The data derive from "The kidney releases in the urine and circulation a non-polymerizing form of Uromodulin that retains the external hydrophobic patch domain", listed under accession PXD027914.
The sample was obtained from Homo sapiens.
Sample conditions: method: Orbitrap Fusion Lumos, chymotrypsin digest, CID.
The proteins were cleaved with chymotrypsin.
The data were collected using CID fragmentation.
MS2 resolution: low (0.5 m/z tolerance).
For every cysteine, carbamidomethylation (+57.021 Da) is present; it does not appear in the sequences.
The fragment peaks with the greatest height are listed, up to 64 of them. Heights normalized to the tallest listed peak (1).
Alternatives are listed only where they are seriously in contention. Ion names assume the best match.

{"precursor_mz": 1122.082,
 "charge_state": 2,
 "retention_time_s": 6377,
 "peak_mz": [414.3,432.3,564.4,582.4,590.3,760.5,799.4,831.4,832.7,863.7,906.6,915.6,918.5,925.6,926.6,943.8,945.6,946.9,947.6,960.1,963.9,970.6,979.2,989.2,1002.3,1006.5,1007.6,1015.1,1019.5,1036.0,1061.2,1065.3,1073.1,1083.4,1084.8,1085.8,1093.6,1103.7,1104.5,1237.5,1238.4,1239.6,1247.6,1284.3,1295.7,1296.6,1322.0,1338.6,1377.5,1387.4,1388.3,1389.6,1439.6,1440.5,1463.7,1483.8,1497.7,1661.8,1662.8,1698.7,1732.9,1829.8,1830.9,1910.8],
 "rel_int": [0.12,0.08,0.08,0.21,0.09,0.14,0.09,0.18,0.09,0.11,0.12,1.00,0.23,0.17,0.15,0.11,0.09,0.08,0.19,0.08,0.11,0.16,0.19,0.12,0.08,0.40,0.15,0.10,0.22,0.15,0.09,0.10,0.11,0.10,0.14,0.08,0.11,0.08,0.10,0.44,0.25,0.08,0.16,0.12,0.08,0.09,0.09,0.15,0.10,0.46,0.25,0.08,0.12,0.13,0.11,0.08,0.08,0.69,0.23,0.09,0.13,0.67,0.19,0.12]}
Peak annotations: 432.3 = y(3) +VKW | 760.5 = y(6) +TNI | 831.4 = y(7) +A | 918.5 = y(8) +S | 1019.5 = y(9) +T | 1247.6 = y(11) +DL | 1463.7 = y(13) +SE | 1661.8 = y(15) +PT | 1732.9 = y(16) +A | 1829.8 = y(17) +P | 915.6 = y(17)++ | 1015.1 = y(19)++ +AQ | 414.3 = b(4) | 582.4 = b(6) +PA | 1483.8 = b(15) | 1698.7 = b(17) +TN | 1002.3 = y(9)-NH3 | 970.6 = y(18)-H2O++ | 564.4 = b(6)-H2O | 1093.6 = b(11)-H2O | 1662.8 = y(15) isotope | 1830.9 = y(17) isotope
Potential peptides:
  LTAQPAPTSEDLTSATNIVKW (confidence 0.99)
Mods: none; Formula: C99H159N25O34; Theoretical neutral mass: 2242.1481 Da; Bonds covered: 12 of 20; Protein: Alpha-2-macroglobulin (A2M, P01023); Protein positions: 1217-1237; Species: Homo sapiens; Observed mass: 2242.149 Da